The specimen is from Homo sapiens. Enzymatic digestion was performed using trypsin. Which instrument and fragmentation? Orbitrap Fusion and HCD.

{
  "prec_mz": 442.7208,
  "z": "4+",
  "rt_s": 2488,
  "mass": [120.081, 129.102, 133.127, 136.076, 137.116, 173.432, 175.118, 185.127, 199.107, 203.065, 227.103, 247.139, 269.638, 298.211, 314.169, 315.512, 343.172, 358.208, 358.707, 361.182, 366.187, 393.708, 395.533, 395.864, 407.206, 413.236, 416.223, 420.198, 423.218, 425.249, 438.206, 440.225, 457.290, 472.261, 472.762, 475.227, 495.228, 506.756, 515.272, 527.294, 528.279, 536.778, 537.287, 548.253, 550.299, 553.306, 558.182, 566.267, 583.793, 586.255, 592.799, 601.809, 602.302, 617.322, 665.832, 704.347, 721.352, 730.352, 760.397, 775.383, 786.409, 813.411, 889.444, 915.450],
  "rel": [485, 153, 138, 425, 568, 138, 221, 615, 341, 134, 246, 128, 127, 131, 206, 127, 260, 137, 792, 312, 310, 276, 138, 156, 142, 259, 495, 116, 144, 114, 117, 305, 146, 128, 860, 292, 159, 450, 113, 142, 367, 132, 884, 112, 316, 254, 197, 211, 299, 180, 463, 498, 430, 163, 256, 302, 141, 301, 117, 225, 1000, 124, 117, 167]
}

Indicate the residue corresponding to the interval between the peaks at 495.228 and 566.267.
The peaks are 71.039 apart, matching alanine (A) with residue mass 71.037.

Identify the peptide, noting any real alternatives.
DGK[Label:13C(6)15N(2)]EGAEEIDR[Label:13C(6)15N(4)]HVER[Label:13C(6)15N(4)]
ID confidence: confident
Could also be: none found

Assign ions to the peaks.
537.287 = y(8)^2+ | 472.762 = y(7)^2+ | 358.707 = y(5)^2+ | 185.127 = y(1) | 601.809 = y(9)^2+ | 416.223 = y(6)^2+ | 592.799 = y(9)-H2O^2+ | 528.279 = y(8)-H2O^2+ | 550.299 = y(4) | 730.352 = y(12)^2+ | 413.236 = y(3) | 665.832 = y(11)^2+ | 566.267 = b(6) | 314.169 = y(2) | 495.228 = b(5) | 721.352 = y(12)-H2O^2+ | 315.512 = y(7)^3+ | 813.411 = y(6)-H2O | 438.206 = b(4) | 420.198 = b(4)-H2O | 548.253 = b(6)-H2O